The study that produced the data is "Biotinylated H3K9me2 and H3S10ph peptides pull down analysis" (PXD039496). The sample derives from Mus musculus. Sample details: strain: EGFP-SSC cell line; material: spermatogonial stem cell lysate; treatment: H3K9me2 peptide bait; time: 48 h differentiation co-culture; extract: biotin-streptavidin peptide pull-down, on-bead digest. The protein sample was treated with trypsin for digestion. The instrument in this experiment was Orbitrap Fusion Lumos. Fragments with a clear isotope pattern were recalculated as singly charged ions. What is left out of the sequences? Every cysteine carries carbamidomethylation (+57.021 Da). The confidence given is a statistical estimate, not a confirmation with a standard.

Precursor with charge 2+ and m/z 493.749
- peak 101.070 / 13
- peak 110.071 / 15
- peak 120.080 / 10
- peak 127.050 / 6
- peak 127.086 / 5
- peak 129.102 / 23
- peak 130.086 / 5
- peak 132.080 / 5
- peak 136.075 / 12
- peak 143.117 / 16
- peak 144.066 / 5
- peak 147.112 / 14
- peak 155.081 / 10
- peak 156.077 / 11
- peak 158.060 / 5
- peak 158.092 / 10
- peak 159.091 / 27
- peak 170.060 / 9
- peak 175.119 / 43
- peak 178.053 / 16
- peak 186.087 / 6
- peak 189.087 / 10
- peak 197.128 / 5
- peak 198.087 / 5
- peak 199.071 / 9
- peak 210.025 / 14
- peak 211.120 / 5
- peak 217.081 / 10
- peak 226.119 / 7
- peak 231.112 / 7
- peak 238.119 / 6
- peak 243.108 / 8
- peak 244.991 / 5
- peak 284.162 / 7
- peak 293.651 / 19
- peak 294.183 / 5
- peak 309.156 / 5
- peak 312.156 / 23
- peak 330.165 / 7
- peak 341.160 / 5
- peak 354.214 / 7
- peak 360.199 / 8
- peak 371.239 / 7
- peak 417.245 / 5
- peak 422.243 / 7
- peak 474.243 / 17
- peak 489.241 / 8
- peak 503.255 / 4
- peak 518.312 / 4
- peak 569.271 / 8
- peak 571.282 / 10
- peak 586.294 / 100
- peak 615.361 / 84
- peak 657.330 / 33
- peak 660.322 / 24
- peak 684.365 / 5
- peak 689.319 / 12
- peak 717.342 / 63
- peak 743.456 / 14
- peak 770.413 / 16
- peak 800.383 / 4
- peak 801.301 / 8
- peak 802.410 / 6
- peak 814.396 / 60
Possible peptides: {"DTLAPGQER": 0.99}
PTMs: none | Bond coverage: 5 of 8 | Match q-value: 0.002 | Protein match: Proline-, glutamic acid- and leucine-rich protein 1 (Pelp1, Q9DBD5) | Protein's organism: Mus musculus | Precursor neutral mass: 985.483 Da | Stretches of unproven order: D1-T2, G6-E8
Peak identities: 101.070 = immonium Q, 158.092 = y1-NH3, 175.119 = y1, 189.087 = a2, 199.071 = b2-H2O, 217.081 = b2, 226.119 = internal-APG, 293.651 = y5²⁺, 312.156 = b3-H2O, 330.165 = b3, 489.241 = y4, 569.271 = y5-NH3, 586.294 = y5, 657.330 = y6, 770.413 = y7